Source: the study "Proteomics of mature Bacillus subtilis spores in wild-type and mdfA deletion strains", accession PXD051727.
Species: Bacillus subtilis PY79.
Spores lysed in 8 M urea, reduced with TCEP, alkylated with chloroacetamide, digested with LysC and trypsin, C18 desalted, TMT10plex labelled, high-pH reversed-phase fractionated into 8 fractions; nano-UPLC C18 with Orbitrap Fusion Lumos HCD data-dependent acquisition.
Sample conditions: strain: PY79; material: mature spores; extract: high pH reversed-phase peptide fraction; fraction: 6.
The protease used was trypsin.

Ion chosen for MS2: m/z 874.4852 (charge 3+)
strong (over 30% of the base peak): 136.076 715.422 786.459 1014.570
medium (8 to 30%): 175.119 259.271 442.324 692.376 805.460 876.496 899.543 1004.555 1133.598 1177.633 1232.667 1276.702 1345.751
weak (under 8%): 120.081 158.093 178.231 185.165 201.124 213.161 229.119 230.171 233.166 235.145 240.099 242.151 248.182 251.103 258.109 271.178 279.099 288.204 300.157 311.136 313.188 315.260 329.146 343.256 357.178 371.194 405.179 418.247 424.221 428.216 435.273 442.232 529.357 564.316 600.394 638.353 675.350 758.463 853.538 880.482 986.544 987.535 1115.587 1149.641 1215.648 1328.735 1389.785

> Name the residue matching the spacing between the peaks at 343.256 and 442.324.
Spacing 99.068 -> valine (V), residue mass 99.068.

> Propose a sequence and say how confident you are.
[+229.1629]-LVSADAIDYVLVEQAIQEFIR (99%)

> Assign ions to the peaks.
120.08	Imm-F
136.08	Imm-Y
158.09	y1-17
175.12	y1
185.17	int VL-28
201.12	int ID-28
213.16	int VL
229.12	int ID
230.17	cleaved tag
240.10	int EQ-18
242.15	int IQ
251.10	int DY-28
258.11	int EQ
271.18	y2-17
279.10	int DY
288.20	y2
300.16	int DAI
311.14	int EQA-18
313.19	int QAI
315.26	a1
329.15	int EQA
343.26	b1
357.18	int VEQ
371.19	int IQE
405.18	int QEF
418.25	y3-17
428.22	int VEQA
435.27	y3
442.23	int EQAI
442.32	b2
529.36	b3
564.32	y4
600.39	b4
675.35	y5-17
692.38	y5
715.42	b5
758.46	a6
786.46	b6
805.46	y6
876.50	y7
899.54	b7
986.54	y8-18
987.54	y8-17
1004.56	y8
1014.57	b8
1115.59	y9-18
1133.60	y9
1149.64	a9
1177.63	b9
1215.65	y10-17
1232.67	y10
1276.70	b10
1328.74	y11-17
1345.75	y11
1389.79	b11